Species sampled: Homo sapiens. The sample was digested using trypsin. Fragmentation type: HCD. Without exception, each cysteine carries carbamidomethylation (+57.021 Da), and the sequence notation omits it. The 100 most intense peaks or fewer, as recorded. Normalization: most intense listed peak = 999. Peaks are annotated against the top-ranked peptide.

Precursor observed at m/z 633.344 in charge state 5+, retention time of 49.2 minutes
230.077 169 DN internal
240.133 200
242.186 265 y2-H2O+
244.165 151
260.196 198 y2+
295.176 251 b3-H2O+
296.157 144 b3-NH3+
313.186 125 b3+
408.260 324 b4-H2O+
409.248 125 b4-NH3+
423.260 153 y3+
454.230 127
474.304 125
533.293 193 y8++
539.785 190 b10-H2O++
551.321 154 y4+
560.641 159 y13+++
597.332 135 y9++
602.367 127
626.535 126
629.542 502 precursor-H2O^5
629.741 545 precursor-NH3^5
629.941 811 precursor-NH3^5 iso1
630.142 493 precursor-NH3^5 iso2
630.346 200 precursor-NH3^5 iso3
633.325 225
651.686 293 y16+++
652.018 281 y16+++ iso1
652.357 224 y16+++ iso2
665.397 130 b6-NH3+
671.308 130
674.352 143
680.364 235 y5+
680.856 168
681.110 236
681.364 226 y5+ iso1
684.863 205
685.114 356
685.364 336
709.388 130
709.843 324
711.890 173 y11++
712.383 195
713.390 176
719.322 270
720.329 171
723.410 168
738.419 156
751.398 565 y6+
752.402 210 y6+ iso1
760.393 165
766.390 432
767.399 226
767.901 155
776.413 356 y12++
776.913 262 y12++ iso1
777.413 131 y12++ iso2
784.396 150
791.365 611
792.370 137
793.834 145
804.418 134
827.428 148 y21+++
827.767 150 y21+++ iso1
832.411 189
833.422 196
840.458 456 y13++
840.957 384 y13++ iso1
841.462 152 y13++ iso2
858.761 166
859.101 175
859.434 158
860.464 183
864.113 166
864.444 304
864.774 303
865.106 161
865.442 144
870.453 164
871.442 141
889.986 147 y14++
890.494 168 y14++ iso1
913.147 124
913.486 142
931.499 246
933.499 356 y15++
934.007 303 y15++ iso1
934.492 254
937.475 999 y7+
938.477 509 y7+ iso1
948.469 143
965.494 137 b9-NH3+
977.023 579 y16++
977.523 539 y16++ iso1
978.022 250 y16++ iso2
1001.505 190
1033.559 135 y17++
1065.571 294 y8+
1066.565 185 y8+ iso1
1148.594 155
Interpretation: QALLKQGQDNLSSVKETQKKWAEQYLK at M+1
Estimated confidence: strong, 90%
Other contenders: none
Modifications: none
Molecular formula: C140H229N39O44
Explained intensity: 58%
Precursor neutral mass: 3161.684 Da (M+1 peak)
Residues whose order the peaks leave open: Q1-L3, L4-Q6, G7-N10, T17-Q18, L26-K27